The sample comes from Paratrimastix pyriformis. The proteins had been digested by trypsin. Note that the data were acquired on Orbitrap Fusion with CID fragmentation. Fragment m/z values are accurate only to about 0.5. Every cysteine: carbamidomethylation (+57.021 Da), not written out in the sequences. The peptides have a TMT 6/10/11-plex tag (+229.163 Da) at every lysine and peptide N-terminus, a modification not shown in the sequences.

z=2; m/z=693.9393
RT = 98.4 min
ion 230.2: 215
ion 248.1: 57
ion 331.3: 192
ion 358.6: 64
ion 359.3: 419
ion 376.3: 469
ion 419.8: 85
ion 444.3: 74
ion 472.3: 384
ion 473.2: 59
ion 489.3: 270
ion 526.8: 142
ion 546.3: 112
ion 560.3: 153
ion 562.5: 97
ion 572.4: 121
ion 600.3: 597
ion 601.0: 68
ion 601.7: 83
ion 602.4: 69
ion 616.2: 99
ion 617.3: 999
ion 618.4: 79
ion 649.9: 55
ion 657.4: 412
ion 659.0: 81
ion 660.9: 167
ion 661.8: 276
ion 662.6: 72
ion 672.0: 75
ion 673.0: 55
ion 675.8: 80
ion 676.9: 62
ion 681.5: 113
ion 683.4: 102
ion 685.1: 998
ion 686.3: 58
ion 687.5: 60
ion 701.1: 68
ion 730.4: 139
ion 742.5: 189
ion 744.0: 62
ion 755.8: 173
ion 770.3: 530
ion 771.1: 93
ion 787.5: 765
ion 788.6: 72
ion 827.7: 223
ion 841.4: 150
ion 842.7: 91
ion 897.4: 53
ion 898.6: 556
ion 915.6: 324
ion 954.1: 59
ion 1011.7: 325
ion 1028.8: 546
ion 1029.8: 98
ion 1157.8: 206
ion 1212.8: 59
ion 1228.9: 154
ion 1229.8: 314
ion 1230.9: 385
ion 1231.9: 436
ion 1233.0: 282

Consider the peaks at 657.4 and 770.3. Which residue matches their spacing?
Peak-to-peak difference 112.9; matches leucine or isoleucine (L/I), residue mass 113.1.

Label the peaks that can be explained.
331.3 = a1 | 359.3 = b1 | 376.3 = y1 | 444.3 = a2 | 472.3 = b2 | 473.2 = b2 iso1 | 489.3 = y2 | 560.3 = y3 | 572.4 = a3 | 600.3 = b3 | 617.3 = y4 | 618.4 = y4 iso1 | 657.4 = b4 | 685.1 = prec-H2O++ | 730.4 = y5 | 742.5 = a5 | 770.3 = b5 | 771.1 = b5 iso1 | 787.5 = y6 | 788.6 = y6 iso1 | 898.6 = b7 | 915.6 = y7 | 1011.7 = b8 | 1028.8 = y8 | 1029.8 = y8 iso1

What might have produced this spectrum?
ELQGIGALK
ID confidence: 0.99

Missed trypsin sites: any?
The peptide contains none.

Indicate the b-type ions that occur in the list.
b1, b2, b3, b4, b5, b7 and b8.

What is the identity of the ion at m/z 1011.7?
Peak at m/z 1011.7, assigned b8: the first 8 residues (ELQGIGAL), charge 1+.